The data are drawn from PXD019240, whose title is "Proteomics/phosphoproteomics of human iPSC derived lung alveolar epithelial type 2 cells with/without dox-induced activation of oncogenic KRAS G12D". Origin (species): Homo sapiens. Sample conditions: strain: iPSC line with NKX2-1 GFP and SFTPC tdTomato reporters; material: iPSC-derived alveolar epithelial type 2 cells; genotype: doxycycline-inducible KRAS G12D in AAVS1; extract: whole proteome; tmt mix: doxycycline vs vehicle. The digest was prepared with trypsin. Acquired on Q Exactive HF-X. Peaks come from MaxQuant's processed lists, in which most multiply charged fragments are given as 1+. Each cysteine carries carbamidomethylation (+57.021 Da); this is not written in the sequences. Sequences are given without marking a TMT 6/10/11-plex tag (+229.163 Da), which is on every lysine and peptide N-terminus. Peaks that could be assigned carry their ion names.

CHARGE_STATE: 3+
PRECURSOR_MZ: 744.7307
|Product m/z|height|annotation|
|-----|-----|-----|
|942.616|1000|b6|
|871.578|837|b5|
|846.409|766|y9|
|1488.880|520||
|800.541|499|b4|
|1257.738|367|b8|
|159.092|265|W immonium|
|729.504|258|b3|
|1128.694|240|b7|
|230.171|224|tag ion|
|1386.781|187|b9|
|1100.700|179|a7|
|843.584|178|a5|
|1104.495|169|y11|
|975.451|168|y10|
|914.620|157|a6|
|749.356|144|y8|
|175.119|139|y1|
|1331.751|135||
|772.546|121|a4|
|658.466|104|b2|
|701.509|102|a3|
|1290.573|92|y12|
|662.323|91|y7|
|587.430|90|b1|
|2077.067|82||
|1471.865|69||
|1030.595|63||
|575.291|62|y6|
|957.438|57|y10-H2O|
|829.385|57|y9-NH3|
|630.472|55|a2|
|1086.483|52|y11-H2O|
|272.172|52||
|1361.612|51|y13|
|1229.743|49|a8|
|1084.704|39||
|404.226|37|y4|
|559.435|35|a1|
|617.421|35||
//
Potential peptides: {"KAAAAAWEEPSSGNGTAR": "confident, 99%"}
PTMs: only the fixed ones
Elemental formula: C90[13C]8H156N26[15N]2O31
Backbone bonds with an ion: 14 of 17
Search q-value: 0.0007
From protein: Protein RCC2 (RCC2, Q9P258)
Position in protein: 5-22
Organism: Homo sapiens
Residues whose order the peaks leave open: G13-N14, G15-A17